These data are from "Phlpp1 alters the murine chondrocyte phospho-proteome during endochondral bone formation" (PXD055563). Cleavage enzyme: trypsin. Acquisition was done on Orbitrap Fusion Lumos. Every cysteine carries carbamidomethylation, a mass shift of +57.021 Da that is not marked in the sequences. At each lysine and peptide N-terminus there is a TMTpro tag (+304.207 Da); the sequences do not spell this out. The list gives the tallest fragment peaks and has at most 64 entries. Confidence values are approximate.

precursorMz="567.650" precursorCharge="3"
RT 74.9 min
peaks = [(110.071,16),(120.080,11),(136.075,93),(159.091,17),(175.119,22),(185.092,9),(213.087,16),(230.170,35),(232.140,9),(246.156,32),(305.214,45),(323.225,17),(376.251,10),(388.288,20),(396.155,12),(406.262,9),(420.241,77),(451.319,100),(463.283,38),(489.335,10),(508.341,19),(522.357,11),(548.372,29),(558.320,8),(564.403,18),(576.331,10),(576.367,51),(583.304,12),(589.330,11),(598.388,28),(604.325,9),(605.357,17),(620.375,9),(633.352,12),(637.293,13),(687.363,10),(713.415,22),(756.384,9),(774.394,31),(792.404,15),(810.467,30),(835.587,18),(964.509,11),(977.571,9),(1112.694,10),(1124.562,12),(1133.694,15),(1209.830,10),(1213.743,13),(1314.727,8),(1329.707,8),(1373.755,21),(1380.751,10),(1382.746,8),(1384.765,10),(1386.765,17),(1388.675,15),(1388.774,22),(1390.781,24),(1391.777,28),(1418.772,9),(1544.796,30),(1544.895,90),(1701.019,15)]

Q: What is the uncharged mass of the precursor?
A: 1699.928 Da = 3 × (m/z − 1.00728).

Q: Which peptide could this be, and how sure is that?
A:
  DPSTSVPDFK	99%

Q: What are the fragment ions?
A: 451.319 is y1; 598.388 is y2; 713.415 is y3; 810.467 is y4; 420.241 is b1; 604.325 is b3; 792.404 is b5; 687.363 is b4-H2O; 774.394 is b5-H2O; 576.331 is a3; 120.080 is immonium F; 305.214 is cleaved tag
Probable co-eluting peptide: KVFETLEAR, charge 3, m/z 567.68; its peaks: 175.119 is y1; 246.156 is y2; 589.330 is y5; 964.509 is y8; 1112.694 is b4; 1213.743 is b5